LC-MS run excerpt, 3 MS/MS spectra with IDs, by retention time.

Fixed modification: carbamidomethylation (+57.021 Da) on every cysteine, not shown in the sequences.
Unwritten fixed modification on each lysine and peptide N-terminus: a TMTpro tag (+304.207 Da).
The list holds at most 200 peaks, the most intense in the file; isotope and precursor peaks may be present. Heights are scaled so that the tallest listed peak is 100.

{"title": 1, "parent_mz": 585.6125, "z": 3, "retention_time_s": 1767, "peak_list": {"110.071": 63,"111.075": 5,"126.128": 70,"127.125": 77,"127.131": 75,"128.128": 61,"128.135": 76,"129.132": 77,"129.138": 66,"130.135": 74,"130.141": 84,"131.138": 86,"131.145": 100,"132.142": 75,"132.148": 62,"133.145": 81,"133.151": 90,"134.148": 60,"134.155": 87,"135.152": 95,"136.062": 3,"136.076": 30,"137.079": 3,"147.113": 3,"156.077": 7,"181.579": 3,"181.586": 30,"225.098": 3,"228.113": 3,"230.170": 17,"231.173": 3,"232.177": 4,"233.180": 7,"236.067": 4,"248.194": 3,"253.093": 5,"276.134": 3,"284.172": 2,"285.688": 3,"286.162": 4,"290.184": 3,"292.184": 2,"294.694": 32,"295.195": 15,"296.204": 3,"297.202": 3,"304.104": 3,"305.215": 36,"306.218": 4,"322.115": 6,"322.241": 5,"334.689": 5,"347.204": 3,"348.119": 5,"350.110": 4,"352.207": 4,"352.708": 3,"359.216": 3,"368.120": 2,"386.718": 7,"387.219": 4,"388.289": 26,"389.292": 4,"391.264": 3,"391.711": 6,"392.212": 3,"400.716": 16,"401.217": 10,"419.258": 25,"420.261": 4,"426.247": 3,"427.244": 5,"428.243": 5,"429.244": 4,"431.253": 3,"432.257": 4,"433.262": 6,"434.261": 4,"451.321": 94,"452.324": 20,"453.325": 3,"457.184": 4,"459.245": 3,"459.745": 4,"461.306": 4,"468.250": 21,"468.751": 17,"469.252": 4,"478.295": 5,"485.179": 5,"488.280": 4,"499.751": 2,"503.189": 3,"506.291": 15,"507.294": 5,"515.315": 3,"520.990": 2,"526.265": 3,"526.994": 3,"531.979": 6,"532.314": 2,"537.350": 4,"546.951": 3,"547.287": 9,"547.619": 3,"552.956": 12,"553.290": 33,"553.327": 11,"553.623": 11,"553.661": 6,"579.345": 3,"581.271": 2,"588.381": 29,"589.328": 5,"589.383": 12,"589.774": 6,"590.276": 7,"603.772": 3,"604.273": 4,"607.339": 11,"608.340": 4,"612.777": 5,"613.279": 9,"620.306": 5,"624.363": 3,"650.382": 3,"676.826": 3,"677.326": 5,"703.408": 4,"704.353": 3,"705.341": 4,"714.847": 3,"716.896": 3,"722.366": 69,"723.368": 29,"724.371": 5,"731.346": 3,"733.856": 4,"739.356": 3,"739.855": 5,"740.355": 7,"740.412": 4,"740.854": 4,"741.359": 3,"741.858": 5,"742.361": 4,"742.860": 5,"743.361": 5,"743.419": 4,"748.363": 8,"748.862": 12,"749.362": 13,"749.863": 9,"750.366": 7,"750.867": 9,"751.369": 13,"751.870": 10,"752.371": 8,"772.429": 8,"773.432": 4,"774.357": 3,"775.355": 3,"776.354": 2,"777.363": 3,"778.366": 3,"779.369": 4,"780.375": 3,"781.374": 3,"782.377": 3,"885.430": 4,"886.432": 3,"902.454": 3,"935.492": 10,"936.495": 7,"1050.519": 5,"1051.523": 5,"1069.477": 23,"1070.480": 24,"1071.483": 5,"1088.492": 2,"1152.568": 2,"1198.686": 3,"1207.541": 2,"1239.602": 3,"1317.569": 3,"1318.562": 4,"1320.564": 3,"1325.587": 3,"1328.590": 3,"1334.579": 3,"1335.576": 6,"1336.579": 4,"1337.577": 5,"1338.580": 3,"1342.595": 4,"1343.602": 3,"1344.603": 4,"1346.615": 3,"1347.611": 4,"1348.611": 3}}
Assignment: NSTDYS(+79.97)DHK
Reliability: 99%
Could also be: nothing close
Bonds covered: 8 of 8
Interpreted peaks: 110.07: immonium H, 111.08: immonium H+i, 126.13: tag reporter, 127.13: tag reporter, 127.13: tag reporter, 128.13: tag reporter, 128.14: tag reporter, 129.13: tag reporter, 129.14: tag reporter, 130.14: tag reporter, 130.14: tag reporter, 131.14: tag reporter, 131.15: tag reporter, 132.14: tag reporter, 132.15: tag reporter, 133.15: tag reporter, 133.15: tag reporter, 134.15: tag reporter, 134.16: tag reporter, 135.15: tag reporter, 136.08: immonium Y, 137.08: immonium Y+i, 225.10: internal DH-CO, 253.09: internal DH, 294.69: y2^2, 295.20: y2^2+i, 305.22: cleaved tag, 306.22: cleaved tag+i, 352.21: y3^2, 352.71: y3^2+i, 386.72: y4-H3PO4^2, 387.22: y4-H3PO4^2+i, 391.26: a1, 419.26: b1, 420.26: b1+i, 451.32: y1, 452.32: y1+i, 453.33: y1+2i, 468.25: y5-H3PO4^2, 468.75: y5-H3PO4^2+i, 469.25: y5-H3PO4^2+2i, 478.30: a2, 488.28: b2-H2O, 506.29: b2, 507.29: b2+i, 552.96: p-H3PO4^3, 579.35: a3, 588.38: y2, 589.33: b3-H2O, 589.38: y2+i, 603.77: b8-H3PO4^2, 607.34: b3, 608.34: b3+i, 703.41: y3, 704.35: b4-H2O, 705.34: b4-NH3, 722.37: b4, 723.37: b4+i, 724.37: b4+2i, 772.43: y4-H3PO4, 773.43: y4-H3PO4+i, 885.43: b5, 886.43: b5+i, 935.49: y5-H3PO4, 936.50: y5-H3PO4+i, 1050.52: y6-H3PO4, 1051.52: y6-H3PO4+i, 1069.48: b7-H3PO4, 1070.48: b7-H3PO4+i, 1071.48: b7-H3PO4+2i, 1318.56: y8-H2O

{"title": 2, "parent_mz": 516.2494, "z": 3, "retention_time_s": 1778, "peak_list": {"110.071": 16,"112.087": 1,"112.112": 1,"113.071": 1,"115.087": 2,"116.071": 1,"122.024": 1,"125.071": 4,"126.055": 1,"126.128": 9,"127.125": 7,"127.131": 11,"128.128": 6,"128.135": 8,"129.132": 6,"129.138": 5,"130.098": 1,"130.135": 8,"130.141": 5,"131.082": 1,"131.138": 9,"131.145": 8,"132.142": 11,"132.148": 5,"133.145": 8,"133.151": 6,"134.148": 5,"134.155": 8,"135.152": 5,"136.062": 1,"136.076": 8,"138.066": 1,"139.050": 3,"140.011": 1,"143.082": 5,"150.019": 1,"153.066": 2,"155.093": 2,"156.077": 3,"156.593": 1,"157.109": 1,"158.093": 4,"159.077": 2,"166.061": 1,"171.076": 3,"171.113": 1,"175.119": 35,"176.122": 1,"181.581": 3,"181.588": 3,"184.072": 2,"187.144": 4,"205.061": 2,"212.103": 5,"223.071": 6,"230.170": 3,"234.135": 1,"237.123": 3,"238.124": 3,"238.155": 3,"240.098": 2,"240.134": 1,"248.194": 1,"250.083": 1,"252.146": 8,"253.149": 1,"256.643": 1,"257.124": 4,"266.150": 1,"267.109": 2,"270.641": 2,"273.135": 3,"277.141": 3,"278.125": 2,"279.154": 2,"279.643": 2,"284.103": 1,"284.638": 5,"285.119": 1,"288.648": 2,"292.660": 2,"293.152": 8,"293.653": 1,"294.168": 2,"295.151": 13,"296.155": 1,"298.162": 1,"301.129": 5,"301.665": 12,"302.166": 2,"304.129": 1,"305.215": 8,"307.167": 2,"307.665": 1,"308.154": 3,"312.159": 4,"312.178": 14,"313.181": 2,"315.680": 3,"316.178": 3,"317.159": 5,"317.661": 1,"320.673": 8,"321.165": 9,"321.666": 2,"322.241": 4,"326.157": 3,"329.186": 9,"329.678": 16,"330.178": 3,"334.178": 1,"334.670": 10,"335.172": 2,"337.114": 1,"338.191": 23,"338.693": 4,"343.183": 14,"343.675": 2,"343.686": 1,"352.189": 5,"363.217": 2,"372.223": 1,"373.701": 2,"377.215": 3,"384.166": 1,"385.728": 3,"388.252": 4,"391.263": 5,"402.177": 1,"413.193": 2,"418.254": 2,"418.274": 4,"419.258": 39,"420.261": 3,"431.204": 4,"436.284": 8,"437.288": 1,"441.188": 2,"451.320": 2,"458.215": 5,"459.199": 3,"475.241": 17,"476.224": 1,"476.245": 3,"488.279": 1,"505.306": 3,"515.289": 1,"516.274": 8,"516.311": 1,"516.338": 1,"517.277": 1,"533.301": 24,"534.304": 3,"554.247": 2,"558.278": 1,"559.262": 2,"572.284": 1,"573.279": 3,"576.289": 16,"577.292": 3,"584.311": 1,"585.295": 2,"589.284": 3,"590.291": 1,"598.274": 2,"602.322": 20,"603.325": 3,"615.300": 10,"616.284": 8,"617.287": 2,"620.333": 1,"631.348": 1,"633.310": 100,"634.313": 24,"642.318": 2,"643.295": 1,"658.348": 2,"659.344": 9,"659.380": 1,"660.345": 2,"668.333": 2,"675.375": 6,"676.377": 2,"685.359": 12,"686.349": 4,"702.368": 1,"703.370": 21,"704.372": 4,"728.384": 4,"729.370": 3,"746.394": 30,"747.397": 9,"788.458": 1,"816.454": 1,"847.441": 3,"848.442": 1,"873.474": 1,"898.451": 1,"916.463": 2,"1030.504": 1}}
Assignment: NNS(+79.97)TLGTYHR
Reliability: 99%
Could also be: nothing close
Bonds covered: 9 of 9
Interpreted peaks: 110.07: immonium H, 112.09: immonium R-NH3, 126.13: tag reporter, 127.13: tag reporter, 127.13: tag reporter, 128.13: tag reporter, 128.14: tag reporter, 129.13: tag reporter, 129.14: tag reporter, 130.14: tag reporter, 130.14: tag reporter, 131.08: internal GT-CO, 131.14: tag reporter, 131.15: tag reporter, 132.14: tag reporter, 132.15: tag reporter, 133.15: tag reporter, 133.15: tag reporter, 134.15: tag reporter, 134.16: tag reporter, 135.15: tag reporter, 136.08: immonium Y, 156.59: y2^2, 157.11: y1-H2O, 158.09: y1-NH3, 159.08: internal GT, 171.11: internal LG, 175.12: y1, 176.12: y1+i, 273.14: internal YH-CO, 279.64: y4-H2O^2, 288.65: y4^2, 294.17: y2-H2O, 295.15: y2-NH3, 296.16: y2-NH3+i, 301.13: internal YH, 305.22: cleaved tag, 308.15: y5-H2O^2, 312.18: y2, 313.18: y2+i, 317.16: y5^2, 317.66: y5^2+i, 373.70: y6^2, 384.17: internal TYH-H2O, 391.26: a1, 402.18: internal TYH, 419.26: b1, 420.26: b1+i, 458.22: y3-NH3, 459.20: internal GTYH, 475.24: y3, 476.25: y3+i, 505.31: a2, 533.30: b2, 534.30: b2+i, 558.28: y4-H2O, 559.26: y4-NH3, 576.29: y4, 577.29: y4+i, 602.32: b3-H3PO4, 603.33: b3-H3PO4+i, 615.30: y5-H2O, 616.28: y5-NH3, 617.29: y5-NH3+i, 633.31: y5, 634.31: y5+i, 703.37: b4-H3PO4, 704.37: b4-H3PO4+i, 728.38: y6-H2O, 729.37: y6-NH3, 746.39: y6, 747.40: y6+i, 816.45: b5-H3PO4, 847.44: y7, 848.44: y7+i, 873.47: b6-H3PO4, 916.46: y8-H3PO4, 1030.50: y9-H3PO4

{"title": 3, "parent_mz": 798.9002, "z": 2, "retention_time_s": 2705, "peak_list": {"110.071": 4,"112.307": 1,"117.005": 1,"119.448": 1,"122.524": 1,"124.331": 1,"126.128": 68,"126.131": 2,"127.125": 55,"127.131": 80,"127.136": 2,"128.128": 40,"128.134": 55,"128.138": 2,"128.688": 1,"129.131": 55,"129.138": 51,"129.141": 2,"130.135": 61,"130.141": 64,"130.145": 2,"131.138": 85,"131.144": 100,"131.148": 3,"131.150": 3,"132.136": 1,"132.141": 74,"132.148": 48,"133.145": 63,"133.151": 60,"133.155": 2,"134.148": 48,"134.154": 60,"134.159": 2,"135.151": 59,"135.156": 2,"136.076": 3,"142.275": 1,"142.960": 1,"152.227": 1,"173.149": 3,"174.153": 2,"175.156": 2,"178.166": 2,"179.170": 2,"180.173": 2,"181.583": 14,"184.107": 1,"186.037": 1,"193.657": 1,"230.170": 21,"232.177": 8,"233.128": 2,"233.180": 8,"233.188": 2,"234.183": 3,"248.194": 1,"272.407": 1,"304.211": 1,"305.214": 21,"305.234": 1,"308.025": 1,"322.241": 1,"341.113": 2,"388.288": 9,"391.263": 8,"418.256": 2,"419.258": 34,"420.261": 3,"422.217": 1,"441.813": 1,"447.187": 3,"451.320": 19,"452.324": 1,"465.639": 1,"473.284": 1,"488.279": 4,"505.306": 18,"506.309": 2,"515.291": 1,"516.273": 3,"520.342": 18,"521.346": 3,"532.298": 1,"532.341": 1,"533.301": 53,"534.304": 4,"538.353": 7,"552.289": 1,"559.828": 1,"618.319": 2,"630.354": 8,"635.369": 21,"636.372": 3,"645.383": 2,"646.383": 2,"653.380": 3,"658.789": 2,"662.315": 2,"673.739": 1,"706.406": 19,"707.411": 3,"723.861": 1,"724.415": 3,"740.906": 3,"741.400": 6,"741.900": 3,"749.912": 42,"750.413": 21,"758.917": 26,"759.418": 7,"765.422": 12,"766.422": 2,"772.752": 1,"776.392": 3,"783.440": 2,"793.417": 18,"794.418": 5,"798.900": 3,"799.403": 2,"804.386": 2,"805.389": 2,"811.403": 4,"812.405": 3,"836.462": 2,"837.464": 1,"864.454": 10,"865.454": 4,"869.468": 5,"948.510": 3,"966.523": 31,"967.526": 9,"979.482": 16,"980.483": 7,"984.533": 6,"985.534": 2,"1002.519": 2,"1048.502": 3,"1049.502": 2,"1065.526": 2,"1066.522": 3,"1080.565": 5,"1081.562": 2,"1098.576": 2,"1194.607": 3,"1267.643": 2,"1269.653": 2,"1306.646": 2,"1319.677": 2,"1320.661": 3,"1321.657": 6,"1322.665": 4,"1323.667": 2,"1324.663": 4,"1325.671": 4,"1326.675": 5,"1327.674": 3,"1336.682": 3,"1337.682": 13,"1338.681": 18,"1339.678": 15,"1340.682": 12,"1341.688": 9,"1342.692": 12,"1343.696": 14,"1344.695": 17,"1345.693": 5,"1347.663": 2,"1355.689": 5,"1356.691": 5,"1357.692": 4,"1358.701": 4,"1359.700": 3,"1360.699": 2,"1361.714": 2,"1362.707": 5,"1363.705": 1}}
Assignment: NNPYADS(+79.97)K
Reliability: 99%
Could also be: nothing close
Bonds covered: 7 of 7
Interpreted peaks: 126.13: tag reporter, 126.13: tag reporter, 127.13: tag reporter, 127.13: tag reporter, 127.14: tag reporter, 128.13: tag reporter, 128.13: tag reporter, 128.14: tag reporter, 129.13: tag reporter, 129.14: tag reporter, 129.14: tag reporter, 130.14: tag reporter, 130.14: tag reporter, 130.15: tag reporter, 131.14: tag reporter, 131.14: tag reporter, 131.15: tag reporter, 131.15: tag reporter, 132.14: tag reporter, 132.14: tag reporter, 132.15: tag reporter, 133.15: tag reporter, 133.15: tag reporter, 133.16: tag reporter, 134.15: tag reporter, 134.15: tag reporter, 134.16: tag reporter, 135.15: tag reporter, 135.16: tag reporter, 136.08: immonium Y, 305.21: cleaved tag, 391.26: a1, 419.26: b1, 420.26: b1+i, 447.19: internal PYAD, 451.32: y1, 452.32: y1+i, 505.31: a2, 506.31: a2+i, 515.29: b2-H2O, 516.27: b2-NH3, 520.34: y2-H3PO4, 521.35: y2-H3PO4+i, 533.30: b2, 534.30: b2+i, 618.32: y2, 630.35: b3, 635.37: y3-H3PO4, 636.37: y3-H3PO4+i, 706.41: y4-H3PO4, 707.41: y4-H3PO4+i, 749.91: p-H3PO4^2, 750.41: p-H3PO4^2+i, 765.42: a4, 766.42: a4+i, 776.39: b4-NH3, 793.42: b4, 794.42: b4+i, 798.90: p^2, 799.40: p^2+i, 804.39: y4, 836.46: a5, 837.46: a5+i, 864.45: b5, 865.45: b5+i, 869.47: y5-H3PO4, 966.52: y6-H3PO4, 967.53: y6-H3PO4+i, 979.48: b6, 980.48: b6+i, 1048.50: b7-H3PO4, 1049.50: b7-H3PO4+i, 1080.57: y7-H3PO4, 1081.56: y7-H3PO4+i

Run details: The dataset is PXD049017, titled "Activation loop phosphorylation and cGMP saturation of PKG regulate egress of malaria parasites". The biological material was derived from Plasmodium falciparum 3D7. The study examines how stimulation loop phosphorylation (T695) and cGMP binding regulate the Plasmodium falciparum cGMP-dependent protein kinase PKG during egress. Schizonts from a PKG-GFP control line and rapamycin-treated T695A and T695E mutant lines were synchronised with compound 2, released for 15 minutes, and profiled by TMTpro 18-plex phosphoproteomics. All conditions are mixed in each run. The digesting enzyme was trypsin. The instrument was Orbitrap Eclipse, and the fragmentation method was HCD.